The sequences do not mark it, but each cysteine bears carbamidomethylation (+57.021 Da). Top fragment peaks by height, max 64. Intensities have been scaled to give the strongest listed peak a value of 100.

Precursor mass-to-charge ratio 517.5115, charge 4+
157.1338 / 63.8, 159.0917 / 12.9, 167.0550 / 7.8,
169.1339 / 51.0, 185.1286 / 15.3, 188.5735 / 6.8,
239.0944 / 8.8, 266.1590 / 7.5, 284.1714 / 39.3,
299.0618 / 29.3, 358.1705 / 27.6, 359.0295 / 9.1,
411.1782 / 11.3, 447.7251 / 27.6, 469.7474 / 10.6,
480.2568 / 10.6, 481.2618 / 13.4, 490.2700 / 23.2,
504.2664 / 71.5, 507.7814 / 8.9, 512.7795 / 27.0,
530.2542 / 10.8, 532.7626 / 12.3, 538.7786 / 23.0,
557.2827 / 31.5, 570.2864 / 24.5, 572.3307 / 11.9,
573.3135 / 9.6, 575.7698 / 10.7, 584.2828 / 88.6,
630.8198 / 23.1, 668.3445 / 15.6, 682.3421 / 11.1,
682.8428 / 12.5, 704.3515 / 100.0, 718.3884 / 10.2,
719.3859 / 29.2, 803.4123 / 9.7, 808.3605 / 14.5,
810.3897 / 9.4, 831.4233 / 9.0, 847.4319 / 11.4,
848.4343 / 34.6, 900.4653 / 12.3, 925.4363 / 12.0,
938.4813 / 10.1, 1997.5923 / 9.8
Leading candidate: KNDPGRPEICPVFSWHK [very strong, 99%]
Chemical formula: C93H139N27O25S | Monoisotopic mass: 2066.0156 Da | Mass error: +0.6 ppm | Bonds covered: 9 of 16 | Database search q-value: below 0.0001 | Source protein: Tryptophan--tRNA ligase (trpS, O67115) | Location: 295-311 | Protein's organism: Aquifex aeolicus | Residues whose order the peaks leave open: K1-D3, P4-R6, P7-E8, S14-W15, H16-K17
Assignments:
m/z 704.3515: y(5)
m/z 584.2828: b(10)²⁺
m/z 504.2664: b(9)²⁺
m/z 284.1714: y(2)
m/z 557.2827: y(4)
m/z 358.1705: b(3)
m/z 447.7251: b(8)²⁺
m/z 668.3445: b(6)
m/z 159.0917: imm. W
m/z 682.8428: b(12)²⁺ isotope
m/z 900.4653: y(7)
m/z 411.1782: internal-SWH
m/z 682.3421: b(12)²⁺
m/z 575.7698: b(10)-NH3²⁺
m/z 803.4123: y(6)
m/z 266.1590: y(2)-H2O

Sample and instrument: Taxonomy: Aquifex aeolicus. Sample conditions: strain: VF5; material: cells; medium: SME mineral medium with H2/CO2 and thiosulfate; time: late exponential phase; extract: soluble fraction. Proteins were proteolysed with trypsin. Instrument: Q Exactive (fragmentation by HCD).